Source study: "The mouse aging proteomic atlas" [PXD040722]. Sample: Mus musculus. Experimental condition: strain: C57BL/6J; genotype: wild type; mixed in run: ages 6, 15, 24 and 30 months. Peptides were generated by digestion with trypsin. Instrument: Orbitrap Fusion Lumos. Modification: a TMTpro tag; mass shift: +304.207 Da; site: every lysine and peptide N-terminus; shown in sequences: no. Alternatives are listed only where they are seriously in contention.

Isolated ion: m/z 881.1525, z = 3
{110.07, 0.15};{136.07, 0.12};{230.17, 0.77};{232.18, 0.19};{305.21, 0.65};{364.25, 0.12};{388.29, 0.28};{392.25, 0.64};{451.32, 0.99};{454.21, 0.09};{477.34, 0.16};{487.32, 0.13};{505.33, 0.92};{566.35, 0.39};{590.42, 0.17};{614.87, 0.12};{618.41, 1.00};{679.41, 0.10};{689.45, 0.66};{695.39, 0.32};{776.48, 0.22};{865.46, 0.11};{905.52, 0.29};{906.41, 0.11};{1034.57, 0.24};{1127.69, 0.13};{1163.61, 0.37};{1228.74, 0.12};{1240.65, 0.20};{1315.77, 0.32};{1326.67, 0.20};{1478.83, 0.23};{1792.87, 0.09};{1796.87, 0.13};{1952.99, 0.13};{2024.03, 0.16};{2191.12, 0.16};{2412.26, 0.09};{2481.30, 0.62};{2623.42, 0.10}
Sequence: SLIASEEEYSTKEDK
Est. probability: 0.99
PTMs: only the fixed ones
Monoisotopic mass: 2640.4316 Da
Error: +1.5 ppm
Intensity explained: 75%
Backbone bonds with an ion: 14 of 14
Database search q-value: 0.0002
Measured neutral mass: 2640.436 Da
Peak annotations: 451.32 y1 | 566.35 y2 | 695.39 y3 | 1127.69 y4 | 1228.74 y5 | 614.87 y5²⁺ | 1315.77 y6 | 1478.83 y7 | 1952.99 y11 | 2024.03 y12 | 392.25 b1 | 505.33 b2 | 618.41 b3 | 689.45 b4 | 776.48 b5 | 905.52 b6 | 1034.57 b7 | 1163.61 b8 | 1326.67 b9 | 2191.12 b14 | 487.32 b2-H2O | 364.25 a1 | 477.34 a2 | 590.42 a3 | 136.07 imm(Y) | 305.21 whole tag